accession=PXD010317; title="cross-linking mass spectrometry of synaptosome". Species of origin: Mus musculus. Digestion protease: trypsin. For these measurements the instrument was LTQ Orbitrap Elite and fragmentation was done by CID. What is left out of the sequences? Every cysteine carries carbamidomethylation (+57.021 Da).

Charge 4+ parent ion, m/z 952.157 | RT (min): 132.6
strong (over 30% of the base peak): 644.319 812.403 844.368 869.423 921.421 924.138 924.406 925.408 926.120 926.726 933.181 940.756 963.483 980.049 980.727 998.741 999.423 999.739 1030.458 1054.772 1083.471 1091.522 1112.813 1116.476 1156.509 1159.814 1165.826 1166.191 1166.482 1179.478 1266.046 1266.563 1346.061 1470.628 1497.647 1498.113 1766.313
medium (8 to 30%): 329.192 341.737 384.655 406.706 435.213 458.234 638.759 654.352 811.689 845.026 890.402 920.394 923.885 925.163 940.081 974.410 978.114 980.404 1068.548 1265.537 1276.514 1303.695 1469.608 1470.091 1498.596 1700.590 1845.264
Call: GGPVCSPSPCLHGGACRDLFDAFACSCGPAWEGPR
Confidence: 90%
Other candidates: -
Mods: only the fixed ones | Formula: C160H237N49O50S5 | Calculated monoisotopic mass: 3804.6112 Da | Intensity explained: 30% | Bonds covered: 10 of 34 | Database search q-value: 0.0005 | Taxon: Mus musculus | Precursor neutral mass: 3804.599 Da
Annotation:
ion	m/z
y3	329.192
y7^2	406.706
y8^2	435.213
y4	458.234
y11^2	638.759
y5	644.319
y7	812.403
y8	869.423
b28^3	998.741
b30^3	1054.772
y29^3	1083.471
y10	1116.476
b22^2	1156.509
b32^3	1159.814
y31^3	1165.826
b24^2	1265.537
b24^2 isotope	1266.046
y11	1276.514